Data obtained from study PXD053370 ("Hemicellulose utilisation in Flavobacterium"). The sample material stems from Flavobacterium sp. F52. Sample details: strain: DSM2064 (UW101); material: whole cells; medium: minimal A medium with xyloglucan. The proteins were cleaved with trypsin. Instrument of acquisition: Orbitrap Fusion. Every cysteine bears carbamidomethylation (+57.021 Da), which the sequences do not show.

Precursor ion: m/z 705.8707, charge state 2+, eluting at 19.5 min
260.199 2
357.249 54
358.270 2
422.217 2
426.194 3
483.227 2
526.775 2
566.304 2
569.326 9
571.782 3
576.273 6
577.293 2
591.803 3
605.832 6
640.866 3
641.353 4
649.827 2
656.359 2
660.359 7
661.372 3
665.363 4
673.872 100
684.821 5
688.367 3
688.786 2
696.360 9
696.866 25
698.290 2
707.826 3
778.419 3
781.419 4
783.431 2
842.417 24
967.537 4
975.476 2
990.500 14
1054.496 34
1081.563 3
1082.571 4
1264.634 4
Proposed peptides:
1. RIPAAM(+15.99)GEPDPLK - 90%
Theoretical neutral mass: 1409.7337 Da
Share of listed intensity explained: 77%
Neutral mass: 1409.727 Da
Order not shown by the fragments: R1-M6, G7-E8, P9-D10
Peak annotations: y(2) +LK 260.199 | y(3) +P 357.249 | y(5) +PD 569.326 | b(6) 656.359 | b(8) +GE 842.417 | b(10) +PD 1054.496 | b(11)++ +P 576.273 | b(12) +L 1264.634 | b(7)-NH3 696.360 | b(8)-CH4SO 778.419 | b(10)-CH4SO 990.500 | precursor-CH4SO++ 673.872 | precursor-H2O++ 696.866